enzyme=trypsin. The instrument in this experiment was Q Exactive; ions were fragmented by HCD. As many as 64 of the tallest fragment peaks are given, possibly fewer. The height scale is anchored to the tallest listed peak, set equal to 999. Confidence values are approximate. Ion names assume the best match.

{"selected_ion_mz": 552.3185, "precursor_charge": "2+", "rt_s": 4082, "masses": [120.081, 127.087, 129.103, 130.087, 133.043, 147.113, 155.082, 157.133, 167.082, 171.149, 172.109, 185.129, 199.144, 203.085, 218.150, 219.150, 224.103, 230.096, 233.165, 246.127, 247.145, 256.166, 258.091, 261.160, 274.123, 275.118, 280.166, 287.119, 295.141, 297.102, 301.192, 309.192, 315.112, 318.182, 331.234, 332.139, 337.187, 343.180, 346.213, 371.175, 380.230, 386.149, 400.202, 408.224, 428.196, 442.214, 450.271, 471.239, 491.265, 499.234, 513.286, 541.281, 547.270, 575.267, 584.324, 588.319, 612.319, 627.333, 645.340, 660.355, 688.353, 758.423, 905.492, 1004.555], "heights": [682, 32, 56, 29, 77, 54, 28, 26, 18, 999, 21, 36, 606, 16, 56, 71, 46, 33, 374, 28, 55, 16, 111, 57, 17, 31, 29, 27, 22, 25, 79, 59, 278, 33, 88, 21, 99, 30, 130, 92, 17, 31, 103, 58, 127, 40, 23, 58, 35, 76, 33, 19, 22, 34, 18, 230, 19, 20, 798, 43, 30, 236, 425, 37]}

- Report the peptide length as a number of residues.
  The peptide is 10 residues long.

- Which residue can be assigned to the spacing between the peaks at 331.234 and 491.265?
  The step is 160.031; cysteine (C) with carbamidomethylation has residue mass 160.031 and matches it.

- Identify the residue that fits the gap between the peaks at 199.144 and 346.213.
  A residue mass of 147.068, that of phenylalanine (F), matches the observed gap of 147.069.

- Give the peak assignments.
  147.11: y1 +K
218.15: y2 +A
331.23: y3 +I
491.27: y4 +C[Carbamidomethyl]
588.32: y5 +P
645.34: y6 +G
758.42: y7 +I
905.49: y8 +F
1004.56: y9 +V
199.14: b2 +VV
346.21: b3 +F
129.10: y1-H2O
130.09: y1-NH3
171.15: a2
127.09: GP-CO internal
155.08: GP internal
157.13: IA-CO internal
185.13: IA internal
219.15: VF-CO internal
230.10: PC[Carbamidomethyl]-CO internal
233.17: FI-CO internal
246.13: C[Carbamidomethyl]I-CO internal
247.15: VF internal
258.09: PC[Carbamidomethyl] internal
261.16: FI internal
274.12: C[Carbamidomethyl]I internal
315.11: GPC[Carbamidomethyl] internal
318.18: FIG internal
371.18: PC[Carbamidomethyl]I internal
428.20: IGPC[Carbamidomethyl] internal
442.21: PC[Carbamidomethyl]IA internal
120.08: F immonium
133.04: C(cam) immonium

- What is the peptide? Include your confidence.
  1. VVFIGPC[Carbamidomethyl]IAK: 0.99